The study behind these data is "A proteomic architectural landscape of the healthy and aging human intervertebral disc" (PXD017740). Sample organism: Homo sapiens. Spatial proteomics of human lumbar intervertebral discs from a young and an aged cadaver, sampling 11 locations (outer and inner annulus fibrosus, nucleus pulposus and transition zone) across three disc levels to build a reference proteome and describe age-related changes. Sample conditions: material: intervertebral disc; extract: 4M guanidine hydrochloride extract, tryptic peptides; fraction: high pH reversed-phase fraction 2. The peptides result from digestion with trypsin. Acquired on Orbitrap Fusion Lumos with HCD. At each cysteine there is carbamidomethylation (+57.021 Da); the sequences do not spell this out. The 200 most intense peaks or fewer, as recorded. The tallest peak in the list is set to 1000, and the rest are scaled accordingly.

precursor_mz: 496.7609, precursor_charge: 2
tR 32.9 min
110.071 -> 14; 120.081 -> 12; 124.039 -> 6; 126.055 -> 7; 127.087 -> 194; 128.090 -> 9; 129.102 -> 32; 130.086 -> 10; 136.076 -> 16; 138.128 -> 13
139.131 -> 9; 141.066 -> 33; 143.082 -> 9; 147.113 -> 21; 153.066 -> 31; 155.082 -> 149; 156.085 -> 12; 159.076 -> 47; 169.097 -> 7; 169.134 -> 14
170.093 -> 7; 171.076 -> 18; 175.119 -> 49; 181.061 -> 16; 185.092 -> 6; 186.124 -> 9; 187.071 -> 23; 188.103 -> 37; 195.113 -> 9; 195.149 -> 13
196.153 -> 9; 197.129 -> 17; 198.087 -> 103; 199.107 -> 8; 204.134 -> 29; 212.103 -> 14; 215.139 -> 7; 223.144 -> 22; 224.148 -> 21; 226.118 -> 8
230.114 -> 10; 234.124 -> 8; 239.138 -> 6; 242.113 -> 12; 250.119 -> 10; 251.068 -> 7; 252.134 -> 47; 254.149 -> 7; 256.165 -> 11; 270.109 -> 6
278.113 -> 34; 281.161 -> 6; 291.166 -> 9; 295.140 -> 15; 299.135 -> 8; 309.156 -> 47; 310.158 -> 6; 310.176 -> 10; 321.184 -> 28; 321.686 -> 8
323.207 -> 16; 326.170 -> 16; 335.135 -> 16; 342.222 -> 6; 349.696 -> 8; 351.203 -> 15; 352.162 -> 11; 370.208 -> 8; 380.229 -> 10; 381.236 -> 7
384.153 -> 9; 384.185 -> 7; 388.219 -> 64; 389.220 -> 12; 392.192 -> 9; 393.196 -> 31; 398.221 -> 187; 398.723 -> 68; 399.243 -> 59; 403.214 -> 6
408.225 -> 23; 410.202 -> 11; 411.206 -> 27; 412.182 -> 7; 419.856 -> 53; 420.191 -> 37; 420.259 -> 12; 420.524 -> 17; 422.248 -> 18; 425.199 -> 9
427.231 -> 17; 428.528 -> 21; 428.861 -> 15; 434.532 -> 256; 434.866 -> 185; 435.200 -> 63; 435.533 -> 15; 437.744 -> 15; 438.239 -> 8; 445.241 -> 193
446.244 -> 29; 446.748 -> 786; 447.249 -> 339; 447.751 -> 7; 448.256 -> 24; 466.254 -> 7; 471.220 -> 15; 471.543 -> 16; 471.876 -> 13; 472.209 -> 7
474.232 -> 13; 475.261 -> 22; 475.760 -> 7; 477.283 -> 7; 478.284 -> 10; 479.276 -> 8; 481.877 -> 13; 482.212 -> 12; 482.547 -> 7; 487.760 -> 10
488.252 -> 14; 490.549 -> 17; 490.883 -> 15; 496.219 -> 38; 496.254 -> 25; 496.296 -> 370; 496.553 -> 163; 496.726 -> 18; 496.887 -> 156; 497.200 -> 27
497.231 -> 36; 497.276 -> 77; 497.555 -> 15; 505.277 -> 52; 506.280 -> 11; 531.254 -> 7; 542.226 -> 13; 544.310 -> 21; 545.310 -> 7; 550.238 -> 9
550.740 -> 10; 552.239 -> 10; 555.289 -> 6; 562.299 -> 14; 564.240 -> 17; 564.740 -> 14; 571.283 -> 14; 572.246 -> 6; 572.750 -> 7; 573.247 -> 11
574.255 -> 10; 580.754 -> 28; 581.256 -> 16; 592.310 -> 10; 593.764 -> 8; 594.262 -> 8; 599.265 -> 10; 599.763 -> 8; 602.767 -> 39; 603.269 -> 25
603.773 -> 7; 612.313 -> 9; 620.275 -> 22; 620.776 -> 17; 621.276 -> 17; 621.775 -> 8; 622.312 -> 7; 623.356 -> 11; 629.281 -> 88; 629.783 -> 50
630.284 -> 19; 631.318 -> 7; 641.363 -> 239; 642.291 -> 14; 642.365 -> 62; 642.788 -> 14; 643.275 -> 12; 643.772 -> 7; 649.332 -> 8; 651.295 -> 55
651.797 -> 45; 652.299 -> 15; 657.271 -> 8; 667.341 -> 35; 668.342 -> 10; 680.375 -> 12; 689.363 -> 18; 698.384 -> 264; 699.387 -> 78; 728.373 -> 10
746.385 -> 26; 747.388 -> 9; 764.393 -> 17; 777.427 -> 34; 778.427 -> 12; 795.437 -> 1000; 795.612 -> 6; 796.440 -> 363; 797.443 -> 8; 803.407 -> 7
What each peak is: y1 +K (147.113) | y2 +G (204.134) | y3 +S (291.166) | y4 +P (388.219) | y5 +G (445.241) | y6 +V (544.310) | y7 +P (641.363) | y7^2 (321.184) | y8 +G (698.384) | y8^2 (349.696) | y9 +P (795.437) | y9^2 (398.221) | y10^2 +P (446.748) | b2 +[+43.0058]-GP (198.087) | b3 +P (295.140) | b4 +G (352.162) | y1-18 (129.102) | y1-17 (130.086) | y2-18 (186.124) | y4-18 (370.208) | y5-18 (427.231) | y7-18 (623.356) | y8-18 (680.375) | y9-18 (777.427) | y10-18^2 (437.744) | y10-17^2 (438.239) | a2 (170.093) | precursor-18^2 (487.760) | precursor-17^2 (488.252) | int. PG-28 (127.087) | int. PG (155.082) | int. PV-28 (169.134) | int. PS (185.092) | int. PP (195.113) | int. PV (197.129) | int. GPS (242.113) | int. PPG (252.134) | int. GPV (254.149) | int. GPSG (299.135) | int. PGPV (351.203) | int. PGPVG (408.225) | int. PPGPV (448.256) | int. PPGPVG (505.277) | int. PG-28+i (128.090) | int. PG+i (156.085) | y7^2+i (321.686) | y4+i (389.220) | y9^2+i (398.723) | y5+i (446.244) | y10^2+i (447.249) | y10^2+2i (447.751) | int. PPGPVG+i (506.280) | y6+i (545.310) | y7+i (642.365) | y8+i (699.387) | y9-18+i (778.427) | y9+i (796.440) | y9+2i (797.443)
Matches:
#1 [+43.0058]-GPPGPVGPSGK (likely)